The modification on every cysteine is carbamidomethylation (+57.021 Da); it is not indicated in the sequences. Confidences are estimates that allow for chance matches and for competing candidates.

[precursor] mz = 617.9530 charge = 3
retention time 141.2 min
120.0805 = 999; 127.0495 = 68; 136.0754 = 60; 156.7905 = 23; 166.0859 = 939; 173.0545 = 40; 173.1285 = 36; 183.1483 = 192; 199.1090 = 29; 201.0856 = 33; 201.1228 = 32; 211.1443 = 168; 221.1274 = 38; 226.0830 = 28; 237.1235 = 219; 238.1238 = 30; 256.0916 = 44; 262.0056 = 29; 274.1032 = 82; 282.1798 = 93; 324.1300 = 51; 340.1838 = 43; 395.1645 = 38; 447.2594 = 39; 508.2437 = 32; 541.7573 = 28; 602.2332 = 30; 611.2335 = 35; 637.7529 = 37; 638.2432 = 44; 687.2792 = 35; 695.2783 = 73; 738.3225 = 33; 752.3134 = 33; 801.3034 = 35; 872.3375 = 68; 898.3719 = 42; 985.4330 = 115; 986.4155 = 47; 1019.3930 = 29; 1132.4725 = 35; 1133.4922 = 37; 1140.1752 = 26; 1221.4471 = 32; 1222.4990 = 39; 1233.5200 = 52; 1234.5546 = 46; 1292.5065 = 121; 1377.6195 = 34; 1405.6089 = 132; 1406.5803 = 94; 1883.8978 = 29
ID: GDTFSCMVGHEALPLAF
Confidence: 85%
Could also be: something else (15%)
PTMs: only the fixed ones
Formula: C82H122N20O25S2
Precursor error: +2.2 ppm
Bonds covered: 7 of 16
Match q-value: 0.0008
Source protein: Immunoglobulin heavy constant alpha 1 (IGHA1, P01876)
Location: 308-324
Observed mass: 1850.837 Da
Cleavage: one end was not made by the enzyme
Order not shown by the fragments: G1-D2, F4-E11, P14-L15
Fragment annotation:
120.08,imm F
166.09,y1
237.12,y2
183.15,internal-LP-CO
211.14,internal-LP
1405.61,b13
1292.51,b12
282.18,internal-ALP
274.10,b3
324.13,internal-GHE
256.09,b3-H2O
173.05,b2
447.26,y4
395.16,internal-GHEA
637.75,b12-H2O^2
611.23,b11^2
201.09,internal-EA
1221.45,b11
602.23,b11-H2O^2

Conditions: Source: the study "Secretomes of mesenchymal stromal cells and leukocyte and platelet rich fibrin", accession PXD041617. Organism: Homo sapiens. Sample details: material: L-PRF conditioned medium; extract: conditioned medium, 3 kDa ultrafiltration. Digestion enzyme: trypsin. Data were collected with HCD fragmentation on LTQ Orbitrap Elite.